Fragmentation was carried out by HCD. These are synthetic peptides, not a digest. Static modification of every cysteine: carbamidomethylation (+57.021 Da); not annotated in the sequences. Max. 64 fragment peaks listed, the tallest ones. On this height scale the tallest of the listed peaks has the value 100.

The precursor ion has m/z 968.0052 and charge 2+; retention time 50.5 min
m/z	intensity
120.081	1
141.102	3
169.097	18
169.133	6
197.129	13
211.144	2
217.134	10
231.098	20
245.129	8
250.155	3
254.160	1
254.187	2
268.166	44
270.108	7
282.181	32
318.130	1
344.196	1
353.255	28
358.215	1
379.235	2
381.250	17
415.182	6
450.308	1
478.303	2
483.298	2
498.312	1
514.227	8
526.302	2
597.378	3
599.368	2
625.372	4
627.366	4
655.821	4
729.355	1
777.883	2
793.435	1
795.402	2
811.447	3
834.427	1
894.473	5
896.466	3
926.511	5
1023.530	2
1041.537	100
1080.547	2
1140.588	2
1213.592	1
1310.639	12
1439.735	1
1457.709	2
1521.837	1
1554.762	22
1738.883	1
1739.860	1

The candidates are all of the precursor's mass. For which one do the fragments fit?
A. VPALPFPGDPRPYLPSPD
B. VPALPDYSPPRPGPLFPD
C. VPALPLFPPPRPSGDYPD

Chosen: A (VPALPFPGDPRPYLPSPD).

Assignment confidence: 0.99
Marked peaks: 1041.537 = y9, 268.166 = b3, 282.181 = internal-PAL, 353.255 = a4, 1554.762 = y14, 231.098 = y2, 169.097 = internal-PA, 381.250 = b4, 197.129 = b2, 1310.639 = y12, 217.134 = internal-PF-28, 245.129 = internal-PF, 514.227 = internal-PFPGD, 270.108 = internal-PGD, 415.182 = y4, 169.133 = a2, 894.473 = b9, 627.366 = internal-PRPYL, 625.372 = b6, 655.821 = y12^2, 250.155 = b3-18, 141.102 = internal-PA-28, 597.378 = a6, 478.303 = b5, 526.302 = internal-PALPF, 777.883 = y14^2, 1023.530 = y9-18, 1457.709 = y13, 379.235 = internal-PALP, 211.144 = internal-LP, 834.427 = y15^2, 318.130 = y3, 450.308 = a5, 254.160 = internal-PR, 120.081 = F immonium, 358.215 = internal-LPF, 1213.592 = y11, 729.355 = y13^2, 1738.883 = y16